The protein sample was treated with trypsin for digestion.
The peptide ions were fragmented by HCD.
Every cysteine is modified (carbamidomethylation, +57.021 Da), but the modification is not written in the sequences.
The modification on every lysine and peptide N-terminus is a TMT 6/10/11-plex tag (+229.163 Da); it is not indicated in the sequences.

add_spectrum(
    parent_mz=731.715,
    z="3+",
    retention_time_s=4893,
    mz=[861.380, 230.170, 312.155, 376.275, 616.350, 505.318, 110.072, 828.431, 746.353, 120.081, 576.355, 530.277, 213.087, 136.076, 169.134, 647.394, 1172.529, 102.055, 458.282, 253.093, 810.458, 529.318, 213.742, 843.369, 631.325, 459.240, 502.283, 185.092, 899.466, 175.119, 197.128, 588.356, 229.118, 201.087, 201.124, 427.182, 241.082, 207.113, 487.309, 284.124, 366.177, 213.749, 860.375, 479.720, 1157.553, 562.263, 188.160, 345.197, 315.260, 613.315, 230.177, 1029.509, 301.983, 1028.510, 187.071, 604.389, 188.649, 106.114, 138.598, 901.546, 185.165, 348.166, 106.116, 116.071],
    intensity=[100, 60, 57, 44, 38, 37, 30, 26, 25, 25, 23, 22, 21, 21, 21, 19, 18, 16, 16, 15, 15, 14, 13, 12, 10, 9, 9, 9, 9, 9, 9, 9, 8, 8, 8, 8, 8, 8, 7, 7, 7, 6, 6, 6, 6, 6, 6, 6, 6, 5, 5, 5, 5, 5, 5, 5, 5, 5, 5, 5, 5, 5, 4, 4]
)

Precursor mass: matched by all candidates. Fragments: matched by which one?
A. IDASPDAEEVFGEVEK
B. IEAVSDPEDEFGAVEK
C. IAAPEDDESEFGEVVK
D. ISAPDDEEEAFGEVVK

Selected: A, IDASPDAEEVFGEVEK.

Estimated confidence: confident, 99%
Peak assignments: y1+ (376.275); y2+ (505.318); y3+ (604.389); b2+ (458.282); b3+ (529.318); b4+ (616.350); b6+ (828.431); b7+ (899.466); b8+ (1028.510); b9+ (1157.553); y2-H2O+ (487.309); a1+ (315.260); a4+ (588.356); int(PDA) (284.124); imm E (102.055); imm F (120.081); tag ion (230.170); b8+ iso1 (1029.509)